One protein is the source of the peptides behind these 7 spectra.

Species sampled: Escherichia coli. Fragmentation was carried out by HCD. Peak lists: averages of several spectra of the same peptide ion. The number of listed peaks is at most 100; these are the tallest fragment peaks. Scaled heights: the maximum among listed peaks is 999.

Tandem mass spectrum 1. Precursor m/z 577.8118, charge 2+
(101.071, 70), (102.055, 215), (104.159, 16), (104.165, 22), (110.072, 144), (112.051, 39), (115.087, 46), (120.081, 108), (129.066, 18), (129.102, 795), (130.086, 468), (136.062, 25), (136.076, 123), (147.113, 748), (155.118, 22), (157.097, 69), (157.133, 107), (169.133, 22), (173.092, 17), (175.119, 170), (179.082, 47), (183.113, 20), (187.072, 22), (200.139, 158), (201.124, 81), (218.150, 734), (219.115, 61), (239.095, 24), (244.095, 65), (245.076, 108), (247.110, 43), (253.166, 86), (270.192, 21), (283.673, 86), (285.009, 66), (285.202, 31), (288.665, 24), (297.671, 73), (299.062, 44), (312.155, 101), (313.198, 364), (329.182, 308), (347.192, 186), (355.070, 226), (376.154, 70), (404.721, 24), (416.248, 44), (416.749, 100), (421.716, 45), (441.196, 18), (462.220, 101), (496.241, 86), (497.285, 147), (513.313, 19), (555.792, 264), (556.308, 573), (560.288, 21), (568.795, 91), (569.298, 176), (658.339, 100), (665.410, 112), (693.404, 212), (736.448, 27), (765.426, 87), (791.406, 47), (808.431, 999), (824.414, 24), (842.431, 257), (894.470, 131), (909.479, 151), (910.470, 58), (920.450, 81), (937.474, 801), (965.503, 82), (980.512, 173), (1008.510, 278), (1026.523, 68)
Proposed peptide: LR(+43.01)PSPVDEAK
Conf.: near certain
Fragment matches:
- 102.06: E immonium
- 129.10: y1-18
- 130.09: y1-17
- 147.11: y1
- 200.14: y2-18
- 201.12: y2-17
- 218.15: y2
- 245.08: int DE
- 285.20: a2
- 288.67: b5-18^2
- 297.67: b5^2
- 312.16: int PVD
- 313.20: b2
- 329.18: y3-18
- 347.19: y3
- 404.72: b7^2
- 421.72: y8^2
- 441.20: int PVDE
- 462.22: y4
- 496.24: b9-17^2
- 497.29: b4
- 569.30: p-17^2
- 658.34: y6
- 665.41: a6
- 693.40: b6
- 791.41: b7-17
- 808.43: b7
- 824.41: y8-18
- 842.43: y8
- 909.48: a8
- 910.47: a8 13C
- 920.45: b8-17
- 937.47: b8
- 980.51: a9
- 1008.51: b9

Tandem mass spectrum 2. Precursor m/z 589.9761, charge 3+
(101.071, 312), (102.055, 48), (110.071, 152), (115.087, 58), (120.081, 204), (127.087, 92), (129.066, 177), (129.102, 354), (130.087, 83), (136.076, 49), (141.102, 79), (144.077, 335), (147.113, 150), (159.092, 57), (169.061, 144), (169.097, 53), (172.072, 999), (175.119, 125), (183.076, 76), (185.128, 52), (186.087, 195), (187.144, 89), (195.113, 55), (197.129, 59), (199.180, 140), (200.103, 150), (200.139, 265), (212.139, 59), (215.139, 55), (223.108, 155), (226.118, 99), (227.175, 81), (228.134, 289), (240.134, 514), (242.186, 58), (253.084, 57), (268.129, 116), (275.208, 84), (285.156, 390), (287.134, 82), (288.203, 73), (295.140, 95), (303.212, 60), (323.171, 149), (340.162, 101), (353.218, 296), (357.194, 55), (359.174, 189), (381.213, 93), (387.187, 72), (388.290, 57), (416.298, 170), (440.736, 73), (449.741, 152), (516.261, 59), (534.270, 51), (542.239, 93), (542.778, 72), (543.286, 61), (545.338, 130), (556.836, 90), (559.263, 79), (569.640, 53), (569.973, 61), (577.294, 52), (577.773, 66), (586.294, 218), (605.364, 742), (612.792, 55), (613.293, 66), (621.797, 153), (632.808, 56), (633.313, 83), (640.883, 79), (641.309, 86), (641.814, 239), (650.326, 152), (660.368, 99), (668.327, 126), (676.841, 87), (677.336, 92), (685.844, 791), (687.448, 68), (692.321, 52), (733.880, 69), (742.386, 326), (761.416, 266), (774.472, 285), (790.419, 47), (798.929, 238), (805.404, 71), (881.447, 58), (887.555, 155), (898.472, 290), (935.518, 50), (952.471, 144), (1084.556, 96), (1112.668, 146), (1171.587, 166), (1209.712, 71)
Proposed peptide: (+43.01)-QLIAQSWHTDEIRK
Conf.: near certain
Fragment matches:
- 101.07: Q immonium
- 102.06: E immonium
- 110.07: H immonium
- 129.10: y1-18
- 130.09: y1-17
- 144.08: a1
- 147.11: y1
- 159.09: W immonium
- 172.07: b1
- 185.13: int IA
- 199.18: int LI-28
- 200.10: int AQ
- 200.14: y3-17^2
- 227.18: int LI
- 268.13: b2-17
- 285.16: b2
- 287.13: int AQS
- 303.21: y2
- 381.21: y6^2
- 416.30: y3
- 440.74: y7-18^2
- 449.74: y7^2
- 534.27: y8-17^2
- 542.78: y8^2
- 543.29: y8^2 13C
- 545.34: y4
- 577.29: y9-18^2
- 586.29: y9^2
- 641.81: y10-17^2
- 650.33: y10^2
- 660.37: y5
- 677.34: y11-17^2
- 685.84: y11^2
- 733.88: y12-17^2
- 742.39: y12^2
- 761.42: y6
- 790.42: y13-17^2
- 798.93: y13^2
- 881.45: y7-17
- 898.47: y7
- 1084.56: y8
- 1171.59: y9

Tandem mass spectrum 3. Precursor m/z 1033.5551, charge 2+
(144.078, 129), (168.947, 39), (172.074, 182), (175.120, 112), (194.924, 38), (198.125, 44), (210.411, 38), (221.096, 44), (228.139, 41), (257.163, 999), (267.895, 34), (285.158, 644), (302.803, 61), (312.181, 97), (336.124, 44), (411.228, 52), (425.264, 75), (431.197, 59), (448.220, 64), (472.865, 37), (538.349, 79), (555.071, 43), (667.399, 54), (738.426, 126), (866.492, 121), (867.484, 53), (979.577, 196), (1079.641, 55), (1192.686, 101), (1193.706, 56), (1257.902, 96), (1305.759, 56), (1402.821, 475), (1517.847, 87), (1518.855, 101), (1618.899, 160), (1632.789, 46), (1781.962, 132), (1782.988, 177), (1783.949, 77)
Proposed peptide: (+57.02)-NIYTDPLNVLQAELLHR
Conf.: near certain
Fragment matches:
- 144.08: a1
- 172.07: b1
- 175.12: y1
- 228.14: int LN
- 257.16: a2
- 285.16: b2
- 312.18: y2
- 425.26: y3
- 431.20: b3-17
- 448.22: b3
- 538.35: y4
- 667.40: y5
- 738.43: y6
- 866.49: y7
- 867.48: y7 13C
- 979.58: y8
- 1192.69: y10
- 1193.71: y10 13C
- 1305.76: y11
- 1402.82: y12
- 1517.85: y13
- 1518.86: y13 13C
- 1618.90: y14
- 1781.96: y15
- 1782.99: y15 13C

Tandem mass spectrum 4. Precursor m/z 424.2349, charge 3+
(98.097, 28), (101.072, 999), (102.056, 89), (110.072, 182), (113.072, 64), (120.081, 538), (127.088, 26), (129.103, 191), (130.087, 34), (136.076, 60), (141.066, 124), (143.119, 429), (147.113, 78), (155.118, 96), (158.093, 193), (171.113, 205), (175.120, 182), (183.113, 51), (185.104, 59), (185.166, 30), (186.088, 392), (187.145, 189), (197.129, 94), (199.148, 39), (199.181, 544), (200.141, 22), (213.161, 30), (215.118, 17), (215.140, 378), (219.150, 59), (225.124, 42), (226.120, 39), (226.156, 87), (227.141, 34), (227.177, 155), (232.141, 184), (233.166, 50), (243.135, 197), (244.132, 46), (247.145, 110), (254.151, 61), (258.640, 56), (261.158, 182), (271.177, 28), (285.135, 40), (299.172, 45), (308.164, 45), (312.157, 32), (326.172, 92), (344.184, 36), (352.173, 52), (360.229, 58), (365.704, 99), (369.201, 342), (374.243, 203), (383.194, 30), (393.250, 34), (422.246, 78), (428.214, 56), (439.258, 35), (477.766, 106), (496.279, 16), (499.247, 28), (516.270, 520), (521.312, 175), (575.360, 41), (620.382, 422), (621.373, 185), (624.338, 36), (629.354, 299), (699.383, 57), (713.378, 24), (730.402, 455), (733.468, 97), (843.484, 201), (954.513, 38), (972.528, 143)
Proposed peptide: (+57.02)-AGIELTLFHGR
Conf.: near certain
Fragment matches:
- 101.07: a1
- 102.06: E immonium
- 110.07: H immonium
- 120.08: F immonium
- 143.12: int GI-28
- 158.09: a2
- 171.11: int GI
- 175.12: y1
- 185.10: y3^2
- 186.09: b2
- 187.15: int LT-28
- 197.13: int LT-18
- 215.14: int LT
- 225.12: int IE-18
- 232.14: y2
- 233.17: int LF-28
- 243.14: int IE
- 258.64: y4^2
- 261.16: int LF
- 271.18: a3
- 285.14: int FH
- 299.17: b3
- 326.17: int ELT-18
- 344.18: int ELT
- 352.17: y3-17
- 365.70: y6^2
- 369.20: y3
- 422.25: y7^2
- 428.21: b4
- 477.77: y8-18^2
- 499.25: y4-17
- 516.27: y4
- 624.34: b6-18
- 629.35: y5
- 713.38: y6-17
- 730.40: y6
- 843.48: y7
- 954.51: y8-18
- 972.53: y8

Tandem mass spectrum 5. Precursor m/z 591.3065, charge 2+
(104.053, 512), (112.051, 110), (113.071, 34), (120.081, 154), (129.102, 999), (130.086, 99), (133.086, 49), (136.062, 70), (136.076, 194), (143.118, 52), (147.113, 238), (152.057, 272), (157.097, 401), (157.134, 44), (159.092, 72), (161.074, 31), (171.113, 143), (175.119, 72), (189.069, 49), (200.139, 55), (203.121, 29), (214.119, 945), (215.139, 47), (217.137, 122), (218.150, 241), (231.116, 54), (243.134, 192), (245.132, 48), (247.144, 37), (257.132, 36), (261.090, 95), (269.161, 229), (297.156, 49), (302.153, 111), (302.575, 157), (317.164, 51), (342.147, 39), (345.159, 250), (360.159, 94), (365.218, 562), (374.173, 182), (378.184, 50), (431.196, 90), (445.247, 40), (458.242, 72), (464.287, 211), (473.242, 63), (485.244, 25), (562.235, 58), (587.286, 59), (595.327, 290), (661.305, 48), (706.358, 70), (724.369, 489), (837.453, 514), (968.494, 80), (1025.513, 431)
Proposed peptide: (+43.01)-LGMLEMVFAK
Conf.: near certain
Fragment matches:
- 104.05: M immonium
- 120.08: F immonium
- 129.10: a1
- 130.09: y1-17
- 147.11: y1
- 157.10: b1
- 161.07: int GM-28
- 189.07: int GM
- 200.14: y2-18
- 203.12: int MV-28
- 214.12: b2
- 215.14: int LE-28
- 217.14: int ML-28
- 218.15: y2
- 231.12: int MV
- 243.13: int LE
- 245.13: int ML
- 247.14: int VF
- 261.09: int EM
- 302.15: int GML
- 317.16: a3
- 342.15: int EMV-18
- 345.16: b3
- 360.16: int EMV
- 365.22: y3
- 374.17: int MLE
- 378.18: int MVF
- 431.20: int GMLE
- 458.24: b4
- 464.29: y4
- 473.24: int LEMV
- 587.29: b5
- 595.33: y5
- 706.36: y6-18
- 724.37: y6
- 837.45: y7
- 968.49: y8
- 1025.51: y9

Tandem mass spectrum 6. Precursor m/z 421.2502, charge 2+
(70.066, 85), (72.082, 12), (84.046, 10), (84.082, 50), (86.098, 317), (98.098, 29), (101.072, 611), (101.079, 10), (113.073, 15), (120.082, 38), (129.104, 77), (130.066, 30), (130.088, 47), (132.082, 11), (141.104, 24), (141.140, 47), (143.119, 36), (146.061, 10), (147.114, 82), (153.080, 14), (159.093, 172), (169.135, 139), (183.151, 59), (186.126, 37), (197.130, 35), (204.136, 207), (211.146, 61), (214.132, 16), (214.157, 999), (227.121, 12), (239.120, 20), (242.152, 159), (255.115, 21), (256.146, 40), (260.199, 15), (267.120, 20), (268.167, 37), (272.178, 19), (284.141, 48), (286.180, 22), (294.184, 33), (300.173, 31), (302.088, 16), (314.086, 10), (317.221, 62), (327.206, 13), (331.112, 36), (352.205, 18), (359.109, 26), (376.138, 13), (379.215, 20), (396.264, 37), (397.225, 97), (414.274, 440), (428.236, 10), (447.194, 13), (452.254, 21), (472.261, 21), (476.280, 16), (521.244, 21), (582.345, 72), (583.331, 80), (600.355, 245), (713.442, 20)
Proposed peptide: (+57.02)-ALWPLGK
Conf.: near certain
Fragment matches:
- 70.07: P immonium
- 84.08: K-17 immonium
- 86.10: L/I immonium
- 101.07: a1
- 129.10: y1-18
- 130.09: y1-17
- 147.11: y1
- 159.09: W immonium
- 183.15: int PL-28
- 186.13: y2-18
- 204.14: y2
- 211.15: int PL
- 214.16: a2
- 242.15: b2
- 256.15: int WP-28
- 268.17: int PLG
- 272.18: int LW-28
- 284.14: int WP
- 300.17: int LW
- 317.22: y3
- 396.26: y4-18
- 397.23: int LWP
- 414.27: y4
- 428.24: b3
- 583.33: y5-17
- 600.36: y5
- 713.44: y6

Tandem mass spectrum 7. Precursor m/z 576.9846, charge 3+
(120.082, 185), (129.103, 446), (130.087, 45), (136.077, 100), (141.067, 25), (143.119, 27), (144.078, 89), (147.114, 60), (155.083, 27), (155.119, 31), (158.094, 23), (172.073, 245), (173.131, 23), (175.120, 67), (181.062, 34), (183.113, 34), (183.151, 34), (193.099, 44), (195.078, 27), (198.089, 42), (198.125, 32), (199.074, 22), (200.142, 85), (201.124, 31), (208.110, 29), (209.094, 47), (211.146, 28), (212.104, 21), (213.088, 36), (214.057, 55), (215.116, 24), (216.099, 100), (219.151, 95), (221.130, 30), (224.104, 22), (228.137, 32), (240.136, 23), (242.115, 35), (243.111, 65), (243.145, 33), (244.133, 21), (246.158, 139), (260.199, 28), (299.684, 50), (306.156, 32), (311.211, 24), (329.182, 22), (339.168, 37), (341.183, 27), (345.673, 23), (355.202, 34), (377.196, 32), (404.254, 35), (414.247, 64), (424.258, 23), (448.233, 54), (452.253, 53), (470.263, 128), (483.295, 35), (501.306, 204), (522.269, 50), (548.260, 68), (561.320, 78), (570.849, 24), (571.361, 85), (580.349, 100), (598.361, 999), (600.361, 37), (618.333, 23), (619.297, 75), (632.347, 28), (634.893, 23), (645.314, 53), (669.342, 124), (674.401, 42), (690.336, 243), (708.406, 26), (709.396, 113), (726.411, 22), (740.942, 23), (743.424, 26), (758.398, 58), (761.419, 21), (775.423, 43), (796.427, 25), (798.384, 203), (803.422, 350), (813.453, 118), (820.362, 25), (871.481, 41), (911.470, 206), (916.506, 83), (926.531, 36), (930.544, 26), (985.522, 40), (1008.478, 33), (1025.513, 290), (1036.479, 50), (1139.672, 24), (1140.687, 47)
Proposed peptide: (+57.02)-GGAPAHAALLSQPPGSLK
Conf.: near certain
Fragment matches:
- 129.10: y1-18
- 130.09: y1-17
- 144.08: a2
- 147.11: y1
- 155.08: int PG
- 172.07: b2
- 173.13: int LS-28
- 183.11: int LS-18
- 198.09: int SQ-18
- 201.12: int LS
- 215.12: a3
- 216.10: int SQ
- 224.10: int PGS-18
- 240.14: int APA
- 242.12: int PGS
- 243.11: b3
- 260.20: y2
- 299.68: y6^2
- 306.16: int PAH
- 329.18: int LSQ
- 339.17: int PPGS
- 345.67: b8^2
- 355.20: y7-17^2
- 377.20: int APAH
- 404.25: y4
- 448.23: int PAHAA
- 452.25: int PPGSL
- 483.30: y5-18
- 501.31: y5
- 548.26: b6
- 561.32: int PAHAAL
- 580.35: y6-18
- 598.36: y6
- 619.30: b7
- 690.34: b8
- 708.41: y7-18
- 709.40: y7-17
- 775.42: a9
- 796.43: y8-17
- 803.42: b9
- 813.45: y8
- 916.51: b10
- 926.53: y9
- 985.52: b11-18

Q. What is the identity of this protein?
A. Phosphoenolpyruvate carboxylase (ppc, P00864).

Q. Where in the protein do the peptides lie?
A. QLIAQSWHTDEIRK (180-193), LRPSPVDEAK (194-203), AGIELTLFHGR (571-581), GGAPAHAALLSQPPGSLK (588-605), LGMLEMVFAK (764-773), ALWPLGK (790-796), NIYTDPLNVLQAELLHR (833-849).

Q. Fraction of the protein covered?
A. That is 87 of 883 residues, so 10%.